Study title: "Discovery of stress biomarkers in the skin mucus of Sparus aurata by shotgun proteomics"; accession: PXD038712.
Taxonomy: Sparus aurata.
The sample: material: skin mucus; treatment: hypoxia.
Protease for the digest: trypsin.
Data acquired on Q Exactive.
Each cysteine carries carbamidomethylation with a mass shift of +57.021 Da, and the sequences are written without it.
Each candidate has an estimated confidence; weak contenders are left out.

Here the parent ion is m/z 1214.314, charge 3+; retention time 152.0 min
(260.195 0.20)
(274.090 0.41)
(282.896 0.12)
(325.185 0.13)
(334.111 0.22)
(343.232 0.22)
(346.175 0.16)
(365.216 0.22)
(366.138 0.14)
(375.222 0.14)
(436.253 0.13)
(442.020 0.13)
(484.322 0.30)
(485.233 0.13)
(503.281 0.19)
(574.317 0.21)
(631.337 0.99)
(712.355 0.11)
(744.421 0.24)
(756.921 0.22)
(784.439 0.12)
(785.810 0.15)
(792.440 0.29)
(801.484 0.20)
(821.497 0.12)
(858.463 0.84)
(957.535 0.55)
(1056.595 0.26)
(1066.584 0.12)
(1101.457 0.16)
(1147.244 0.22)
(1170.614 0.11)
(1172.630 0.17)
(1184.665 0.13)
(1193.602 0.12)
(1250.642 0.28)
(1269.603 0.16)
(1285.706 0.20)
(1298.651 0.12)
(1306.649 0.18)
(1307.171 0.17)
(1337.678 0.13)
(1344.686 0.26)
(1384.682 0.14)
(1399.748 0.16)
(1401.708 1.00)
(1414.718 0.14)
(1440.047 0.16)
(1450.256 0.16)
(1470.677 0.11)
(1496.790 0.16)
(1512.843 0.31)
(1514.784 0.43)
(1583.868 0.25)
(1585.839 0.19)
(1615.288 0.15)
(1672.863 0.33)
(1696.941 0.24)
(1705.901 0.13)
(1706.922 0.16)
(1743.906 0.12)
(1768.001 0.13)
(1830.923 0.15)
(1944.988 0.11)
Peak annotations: {"260.195": "y2", "343.232": "b3", "346.175": "int. TPF", "375.222": "y3", "485.233": "int. IQEN", "503.281": "y4", "574.317": "y5", "631.337": "y6", "744.421": "y7", "756.921": "b13(2+)", "792.440": "b14(2+)", "801.484": "b7", "858.463": "y8", "957.535": "y9", "1056.595": "y10", "1172.630": "b10", "1184.665": "y11", "1285.706": "b11", "1344.686": "y12", "1384.682": "y13-NH3", "1399.748": "b12", "1401.708": "y13", "1496.790": "y14-H2O", "1512.843": "b13", "1514.784": "y14", "1583.868": "b14", "1585.839": "y15", "1672.863": "y16", "1696.941": "b15", "1743.906": "y17", "1830.923": "y18", "1944.988": "y19"}
Peptide call: KLTPFTIQENLNLALNSASAIGCQVVNIGAQDLK
Confidence in the match: very high
Modified residues: only the fixed ones | Formula: C159H266N44O51S | Calculated mass: 3639.9294 Da | Share of listed intensity explained: 64% | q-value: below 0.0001 | Observed mass: 3639.920 Da | Residues whose order the peaks leave open: K1-T3, P4-I7, Q8-N10, L33-K34